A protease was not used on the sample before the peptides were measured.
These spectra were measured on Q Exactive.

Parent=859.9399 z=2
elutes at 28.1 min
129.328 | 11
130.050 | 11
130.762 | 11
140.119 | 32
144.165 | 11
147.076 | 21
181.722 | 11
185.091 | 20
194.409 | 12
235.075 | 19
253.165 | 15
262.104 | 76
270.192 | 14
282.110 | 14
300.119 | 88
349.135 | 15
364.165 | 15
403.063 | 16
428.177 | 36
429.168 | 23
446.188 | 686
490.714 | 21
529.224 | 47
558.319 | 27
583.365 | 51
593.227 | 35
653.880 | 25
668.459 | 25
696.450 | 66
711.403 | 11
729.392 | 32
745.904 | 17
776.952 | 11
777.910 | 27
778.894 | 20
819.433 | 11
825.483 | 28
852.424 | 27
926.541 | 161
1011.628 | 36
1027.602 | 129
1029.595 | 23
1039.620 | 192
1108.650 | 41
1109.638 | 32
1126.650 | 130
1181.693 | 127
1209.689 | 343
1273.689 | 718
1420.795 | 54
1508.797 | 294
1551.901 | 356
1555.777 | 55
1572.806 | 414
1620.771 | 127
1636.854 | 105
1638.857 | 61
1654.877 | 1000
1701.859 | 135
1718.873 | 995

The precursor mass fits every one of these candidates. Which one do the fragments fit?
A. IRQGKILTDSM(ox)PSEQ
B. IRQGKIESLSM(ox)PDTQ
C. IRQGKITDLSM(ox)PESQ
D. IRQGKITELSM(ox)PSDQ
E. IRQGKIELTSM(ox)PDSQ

D fits best.

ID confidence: confident
Peaks accounted for: [(147.076, "y1 +Q"), (262.104, "y2 +D"), (349.135, "y3 +S"), (446.188, "y4 +P"), (593.227, "y5 +M(ox)"), (270.192, "b2 +IR"), (583.365, "b5 +QGK"), (696.450, "b6 +I"), (926.541, "b8 +TE"), (1039.620, "b9 +L"), (1126.650, "b10 +S"), (1273.689, "b11 +M(ox)"), (729.392, "b13(2+) +PS"), (1572.806, "b14 +D"), (130.050, "y1-NH3"), (428.177, "y4-H2O"), (529.224, "y5-CH4SO"), (253.165, "b2-NH3"), (1108.650, "b10-H2O"), (1109.638, "b10-NH3"), (1209.689, "b11-CH4SO"), (1508.797, "b14-CH4SO"), (1555.777, "b14-NH3"), (668.459, "a6"), (1011.628, "a9"), (1718.873, "precursor"), (282.110, "internal-PSD-H2O"), (300.119, "internal-PSD")]